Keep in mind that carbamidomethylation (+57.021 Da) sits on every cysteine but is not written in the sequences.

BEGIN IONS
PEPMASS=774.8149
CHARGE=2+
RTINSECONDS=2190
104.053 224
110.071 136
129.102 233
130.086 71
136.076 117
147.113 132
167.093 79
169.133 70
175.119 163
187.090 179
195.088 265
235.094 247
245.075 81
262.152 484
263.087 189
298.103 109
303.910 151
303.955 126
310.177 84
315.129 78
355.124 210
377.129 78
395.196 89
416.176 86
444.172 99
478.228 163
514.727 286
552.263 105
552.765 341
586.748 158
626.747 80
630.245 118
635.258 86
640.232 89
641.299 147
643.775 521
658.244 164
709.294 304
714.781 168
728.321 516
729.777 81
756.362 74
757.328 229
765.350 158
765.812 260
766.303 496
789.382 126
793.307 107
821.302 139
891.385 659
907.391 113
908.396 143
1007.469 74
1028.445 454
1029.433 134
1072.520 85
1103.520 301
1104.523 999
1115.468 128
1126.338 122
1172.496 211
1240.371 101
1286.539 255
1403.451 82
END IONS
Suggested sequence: MMNGSHYSYSESR, almost certain, 99%
Protein: Parkinson disease protein 7 homolog (Park7, Q99LX0)
Position in protein: 133-145
Organism: Mus musculus
Precursor neutral mass: 1547.615 Da
Order taken from the database: S10-E11
What each peak is: y1 175.119, y2 262.152, y4 478.228, y5 641.299, y6 728.321, y7 891.385, y8 1028.445, y8²⁺ 514.727, y9 1115.468, y10 1172.496, y10²⁺ 586.748, y11 1286.539, y11²⁺ 643.775, y12²⁺ 709.294, b2 263.087, b3 377.129, b6 658.244, b7 821.302, y11-NH3²⁺ 635.258, b2-H2O 245.075, b6-H2O 640.232, a2 235.094, a6 630.245, a7 793.307, parent-H2O²⁺ 765.812, parent-NH3²⁺ 766.303, imm M 104.053, imm H 110.071, imm Y 136.076

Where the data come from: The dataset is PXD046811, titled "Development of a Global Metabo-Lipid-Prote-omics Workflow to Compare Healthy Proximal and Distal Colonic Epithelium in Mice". Origin (species): Mus musculus. Sample details: genotype: wild type; health: healthy. The protease here was trypsin. MS2 spectra: HCD, acquired on Q Exactive HF-X.